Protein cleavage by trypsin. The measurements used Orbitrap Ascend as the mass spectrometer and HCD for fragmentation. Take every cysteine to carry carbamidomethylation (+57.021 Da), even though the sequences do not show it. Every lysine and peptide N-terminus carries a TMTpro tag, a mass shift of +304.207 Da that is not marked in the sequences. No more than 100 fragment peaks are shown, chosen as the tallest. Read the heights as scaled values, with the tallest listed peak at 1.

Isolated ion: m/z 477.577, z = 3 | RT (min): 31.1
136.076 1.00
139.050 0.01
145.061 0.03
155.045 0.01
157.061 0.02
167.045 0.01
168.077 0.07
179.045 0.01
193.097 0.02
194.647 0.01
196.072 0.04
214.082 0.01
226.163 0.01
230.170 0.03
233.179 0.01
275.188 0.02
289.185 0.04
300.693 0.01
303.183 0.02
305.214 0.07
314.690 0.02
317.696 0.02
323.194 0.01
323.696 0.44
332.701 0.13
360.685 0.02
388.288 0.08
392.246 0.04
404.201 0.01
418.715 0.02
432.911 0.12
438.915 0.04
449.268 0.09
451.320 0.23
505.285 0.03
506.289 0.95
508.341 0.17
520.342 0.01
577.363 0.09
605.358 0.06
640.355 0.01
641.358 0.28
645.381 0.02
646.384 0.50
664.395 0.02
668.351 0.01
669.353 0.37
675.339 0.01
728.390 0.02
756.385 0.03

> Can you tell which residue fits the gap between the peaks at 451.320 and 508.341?
Taking the difference yields 57.021, in agreement with glycine (G), residue mass 57.021.

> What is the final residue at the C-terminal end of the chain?
Lysine, i.e. K.

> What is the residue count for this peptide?
It contains 8 residues.

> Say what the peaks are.
mz,ion
451.320,y1
226.163,y1++
508.341,y2
675.339,y3
392.246,b1
449.268,b2
506.289,b3
669.353,b4
756.385,b5
577.363,y3-H3PO4
289.185,y3-H3PO4++
664.395,y4-H3PO4
332.701,y4-H3PO4++
641.358,a4
728.390,a5
136.076,imm Y
305.214,intact tag

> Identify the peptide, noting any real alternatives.
SGGYSS[Phospho]GK
Reliability: 0.99
Runners-up: none

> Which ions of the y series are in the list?
y1, y2 and y3.

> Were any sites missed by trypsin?
Zero missed sites.